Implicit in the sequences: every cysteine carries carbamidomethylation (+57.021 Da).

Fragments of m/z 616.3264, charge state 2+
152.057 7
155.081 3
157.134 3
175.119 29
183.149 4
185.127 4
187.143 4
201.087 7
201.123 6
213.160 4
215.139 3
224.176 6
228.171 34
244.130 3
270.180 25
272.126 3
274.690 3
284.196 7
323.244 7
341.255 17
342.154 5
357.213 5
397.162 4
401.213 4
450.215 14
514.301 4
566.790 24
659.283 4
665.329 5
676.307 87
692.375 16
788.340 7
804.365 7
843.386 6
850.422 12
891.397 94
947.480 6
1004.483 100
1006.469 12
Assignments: 175.119 [y1], 450.215 [y4], 676.307 [y6], 804.365 [y7], 891.397 [y8], 1004.483 [y9], 566.790 [y10^2+], 228.171 [b2], 341.255 [b3], 659.283 [y6-NH3], 323.244 [b3-H2O], 201.123 [int IS]
Candidate: VKISQPEGMSR
Probability: 0.99
PTMs: none
Formula: C51H90N16O17S
Mass error: -0.7 ppm
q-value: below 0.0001
Source protein: Protein translocase subunit SecD (secD, Q5LR11)
Residues: 126-136
Taxon: Ruegeria pomeroyi

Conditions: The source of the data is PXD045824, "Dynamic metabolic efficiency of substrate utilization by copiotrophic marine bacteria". The study's record names Alteromonas macleodii and Ruegeria pomeroyi DSS-3. The digest was prepared with trypsin. The peptides were measured on Orbitrap Fusion.